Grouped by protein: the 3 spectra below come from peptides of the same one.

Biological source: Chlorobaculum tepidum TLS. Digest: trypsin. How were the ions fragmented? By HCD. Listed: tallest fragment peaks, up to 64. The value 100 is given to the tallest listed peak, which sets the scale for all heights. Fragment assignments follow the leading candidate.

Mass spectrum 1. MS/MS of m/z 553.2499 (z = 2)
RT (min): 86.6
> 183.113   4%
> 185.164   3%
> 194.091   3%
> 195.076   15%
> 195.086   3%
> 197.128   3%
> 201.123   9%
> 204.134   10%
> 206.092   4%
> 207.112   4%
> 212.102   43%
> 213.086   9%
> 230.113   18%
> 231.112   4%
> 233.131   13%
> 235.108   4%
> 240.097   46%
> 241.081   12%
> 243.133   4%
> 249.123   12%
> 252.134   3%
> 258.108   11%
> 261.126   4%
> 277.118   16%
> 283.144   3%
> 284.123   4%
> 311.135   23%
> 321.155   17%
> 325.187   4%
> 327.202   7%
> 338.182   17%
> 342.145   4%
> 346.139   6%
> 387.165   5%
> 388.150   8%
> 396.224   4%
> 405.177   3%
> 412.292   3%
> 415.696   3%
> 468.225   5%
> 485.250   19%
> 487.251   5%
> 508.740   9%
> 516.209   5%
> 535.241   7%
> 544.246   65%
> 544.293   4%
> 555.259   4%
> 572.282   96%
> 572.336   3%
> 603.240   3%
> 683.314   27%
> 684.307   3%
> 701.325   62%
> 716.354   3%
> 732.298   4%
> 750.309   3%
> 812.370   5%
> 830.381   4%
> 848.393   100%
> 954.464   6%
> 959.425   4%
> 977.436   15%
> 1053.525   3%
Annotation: y2 338.182 | y3 485.250 | y4 572.282 | y5 701.325 | y6 848.393 | y7 977.436 | b2 258.108 | b3 405.177 | y2-NH3 321.155 | y3-NH3 468.225 | y4-NH3 555.259 | y5-H2O 683.314 | y6-H2O 830.381 | y6-H2O^2 415.696 | y7-H2O 959.425 | b2-H2O 240.097 | b2-NH3 241.081 | b3-H2O 387.165 | b3-NH3 388.150 | b4-H2O 516.209 | b5-H2O 603.240 | b6-H2O 750.309 | a2 230.113 | p-H2O^2 544.246 | SF-CO internal 207.112 | SF internal 235.108 | EF-CO internal 249.123 | EF internal 277.118
Likeliest peptide: QEFESFYR
Certainty: very high, 99%
Another precursor seems to contribute: M[Oxidation]LGATLVTHQTGPEGK/3 at m/z 552.62, with y2 204.134 | b2 261.126 | y5 487.251 | y7 716.354 | y9 954.464 | y10 1053.525

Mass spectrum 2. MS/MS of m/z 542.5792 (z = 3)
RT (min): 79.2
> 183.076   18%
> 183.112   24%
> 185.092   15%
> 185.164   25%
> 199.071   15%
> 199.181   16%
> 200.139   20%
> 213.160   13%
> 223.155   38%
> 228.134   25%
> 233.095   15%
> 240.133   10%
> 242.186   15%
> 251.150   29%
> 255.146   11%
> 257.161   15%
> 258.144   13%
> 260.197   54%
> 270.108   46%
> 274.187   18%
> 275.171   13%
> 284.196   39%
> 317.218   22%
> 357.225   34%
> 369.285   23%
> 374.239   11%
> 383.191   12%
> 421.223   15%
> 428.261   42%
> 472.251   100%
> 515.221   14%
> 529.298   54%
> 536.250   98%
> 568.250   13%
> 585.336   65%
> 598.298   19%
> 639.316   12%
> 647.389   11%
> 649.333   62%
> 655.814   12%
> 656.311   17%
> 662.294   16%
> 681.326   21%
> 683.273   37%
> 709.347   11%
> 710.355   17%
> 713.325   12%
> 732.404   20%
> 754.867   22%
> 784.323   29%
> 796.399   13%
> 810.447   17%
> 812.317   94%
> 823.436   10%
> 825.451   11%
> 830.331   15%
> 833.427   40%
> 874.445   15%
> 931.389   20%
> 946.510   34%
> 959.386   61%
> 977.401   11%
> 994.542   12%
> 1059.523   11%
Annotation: y2 274.187 | y3 421.223 | y4 536.250 | y5 649.333 | y6 796.399 | y10^2 655.814 | y11^2 713.325 | b7 830.331 | b8 977.401 | y2-NH3 257.161 | y3-CH4SO 357.225 | y4-CH4SO 472.251 | y5-CH4SO 585.336 | y6-CH4SO 732.404 | y11-CH4SO^2 681.326 | b2-H2O 183.076 | b5-H2O 568.250 | b6-H2O 683.273 | b7-H2O 812.317 | b8-H2O 959.386 | NRDE internal 515.221 | y10^2 M+1 656.311
Likeliest peptide: EADNRDEFIDM[Oxidation]VR
Certainty: very high, 99%

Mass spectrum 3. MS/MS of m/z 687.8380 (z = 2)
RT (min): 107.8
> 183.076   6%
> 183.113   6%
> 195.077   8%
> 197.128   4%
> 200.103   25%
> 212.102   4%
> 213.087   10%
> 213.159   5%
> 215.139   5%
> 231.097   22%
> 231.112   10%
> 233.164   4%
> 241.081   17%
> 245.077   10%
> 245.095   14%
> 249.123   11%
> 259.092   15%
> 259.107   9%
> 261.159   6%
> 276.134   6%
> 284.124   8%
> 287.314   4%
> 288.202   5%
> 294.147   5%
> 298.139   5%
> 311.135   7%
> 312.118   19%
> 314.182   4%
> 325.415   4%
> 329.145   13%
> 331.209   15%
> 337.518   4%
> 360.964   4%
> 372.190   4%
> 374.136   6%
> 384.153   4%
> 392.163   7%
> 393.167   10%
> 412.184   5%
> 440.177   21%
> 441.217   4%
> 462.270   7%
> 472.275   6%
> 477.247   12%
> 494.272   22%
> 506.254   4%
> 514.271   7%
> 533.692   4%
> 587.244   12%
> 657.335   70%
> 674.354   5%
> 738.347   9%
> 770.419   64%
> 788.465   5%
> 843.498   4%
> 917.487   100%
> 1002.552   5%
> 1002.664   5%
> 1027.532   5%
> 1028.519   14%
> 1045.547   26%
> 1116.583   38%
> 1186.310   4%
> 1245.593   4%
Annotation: y3 331.209 | y4 494.272 | y5 657.335 | y6 770.419 | y7 917.487 | y8 1045.547 | y9 1116.583 | b2 259.092 | y3-NH3 314.182 | y4-NH3 477.247 | y8-NH3 1028.519 | b2-H2O 241.081 | b3-H2O 312.118 | b4-H2O 440.177 | b5-H2O 587.244 | a2 231.097 | AQ internal 200.103 | FI-CO internal 233.164 | FI internal 261.159 | QF internal 276.134 | EAQ-H2O internal 311.135 | EAQ internal 329.145 | YYG internal 384.153
Likeliest peptide: EEAQFIYYGVR
Certainty: very high, 99%

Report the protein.
Exopolyphosphatase, putative (CT1713, Q8KBS0).

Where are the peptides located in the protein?
EADNRDEFIDMVR (92-104), EEAQFIYYGVR (118-128), QEFESFYR (247-254).

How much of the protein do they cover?
32 of 518 residues; coverage 6%.